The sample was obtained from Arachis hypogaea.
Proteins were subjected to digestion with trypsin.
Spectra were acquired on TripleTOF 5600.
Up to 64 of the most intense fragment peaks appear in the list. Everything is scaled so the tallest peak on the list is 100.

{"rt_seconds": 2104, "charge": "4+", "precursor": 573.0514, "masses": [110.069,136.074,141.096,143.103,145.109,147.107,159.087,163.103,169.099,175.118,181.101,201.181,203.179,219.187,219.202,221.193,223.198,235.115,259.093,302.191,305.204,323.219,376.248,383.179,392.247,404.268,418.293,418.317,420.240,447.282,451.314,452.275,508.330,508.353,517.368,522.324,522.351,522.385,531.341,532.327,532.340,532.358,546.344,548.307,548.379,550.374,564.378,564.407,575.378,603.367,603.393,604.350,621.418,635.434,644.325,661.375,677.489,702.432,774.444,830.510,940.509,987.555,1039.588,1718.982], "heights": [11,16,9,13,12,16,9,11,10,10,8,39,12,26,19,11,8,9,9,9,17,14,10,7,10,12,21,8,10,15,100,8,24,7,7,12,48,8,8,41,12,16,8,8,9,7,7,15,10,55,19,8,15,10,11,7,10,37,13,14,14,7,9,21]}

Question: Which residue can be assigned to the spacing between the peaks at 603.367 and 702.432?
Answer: The gap amounts to 99.065; the matching residue is valine (V) at residue mass 99.068.

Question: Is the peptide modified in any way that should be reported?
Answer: Modified: yes (an iTRAQ 8-plex tag on the N-terminus and an iTRAQ 8-plex tag on K16).

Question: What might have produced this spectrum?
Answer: {"[+304.2054]-LNAVQSSFDDADSIAK[+304.2054]": "almost certain"}

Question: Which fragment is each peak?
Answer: [(451.314, "y1"), (522.351, "y2"), (635.434, "y3"), (418.293, "b1"), (532.340, "b2"), (603.367, "b3"), (702.432, "b4"), (830.510, "b5"), (987.555, "b7-NH3"), (575.378, "a3")]

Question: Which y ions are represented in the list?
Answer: y1, y2 and y3.

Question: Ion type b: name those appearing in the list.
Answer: b1, b2, b3, b4 and b5.